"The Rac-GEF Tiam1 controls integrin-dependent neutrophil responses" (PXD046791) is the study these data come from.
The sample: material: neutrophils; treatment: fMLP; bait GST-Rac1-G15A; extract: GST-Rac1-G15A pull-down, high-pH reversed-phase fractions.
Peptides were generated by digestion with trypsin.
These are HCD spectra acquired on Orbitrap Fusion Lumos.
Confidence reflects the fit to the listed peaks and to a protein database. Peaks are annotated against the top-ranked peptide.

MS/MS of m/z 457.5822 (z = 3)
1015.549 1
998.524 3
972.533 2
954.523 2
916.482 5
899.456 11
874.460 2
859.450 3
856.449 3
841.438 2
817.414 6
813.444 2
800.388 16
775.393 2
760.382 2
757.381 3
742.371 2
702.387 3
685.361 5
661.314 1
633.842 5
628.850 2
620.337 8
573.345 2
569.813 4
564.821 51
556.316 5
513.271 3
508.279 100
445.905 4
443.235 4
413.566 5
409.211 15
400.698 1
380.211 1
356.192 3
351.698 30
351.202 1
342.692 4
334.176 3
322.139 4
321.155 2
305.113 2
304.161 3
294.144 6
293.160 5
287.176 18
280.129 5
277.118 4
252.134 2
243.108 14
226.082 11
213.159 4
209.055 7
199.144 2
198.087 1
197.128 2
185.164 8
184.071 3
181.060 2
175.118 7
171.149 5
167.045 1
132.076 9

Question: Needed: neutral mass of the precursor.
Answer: 1369.725 Da, the result of (m/z minus 1.00728) times 3.

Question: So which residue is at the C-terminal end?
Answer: It is arginine (R).

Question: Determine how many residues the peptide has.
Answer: 11 residues long.

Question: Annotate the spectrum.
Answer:
- y1 +R, 175.12
- y2 +E, 304.16
- y4 +IR, 573.35
- y4^2+, 287.18
- y5 +E, 702.39
- y5^2+, 351.70
- y6 +D, 817.41
- y6^2+, 409.21
- y7 +V, 916.48
- y8 +V, 1015.55
- y8^2+, 508.28
- y9^2+ +I, 564.82
- y10^2+ +Q, 628.85
- b2 +NQ, 243.11
- b3 +I, 356.19
- y3-NH3, 443.24
- y4-NH3, 556.32
- y5-NH3, 685.36
- y5-H2O^2+, 342.69
- y6-NH3, 800.39
- y6-NH3^2+, 400.70
- y7-NH3, 899.46
- y8-NH3, 998.52
- y10-NH3^2+, 620.34
- b2-NH3, 226.08
- int. VV-CO, 171.15
- int. IV-CO, 185.16
- int. VV, 199.14
- int. IV, 213.16

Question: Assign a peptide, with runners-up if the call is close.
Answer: NQIVVDEIRER
Reliability: 99%

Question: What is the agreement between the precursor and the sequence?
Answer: Calculated m/z 457.5844 implies an error of -4.8 ppm.

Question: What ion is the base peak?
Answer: m/z 508.279 represents y8^2+, namely the last 8 residues (VVDEIRER), charge 2+.

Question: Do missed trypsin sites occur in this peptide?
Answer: Uncut after R9; total 1.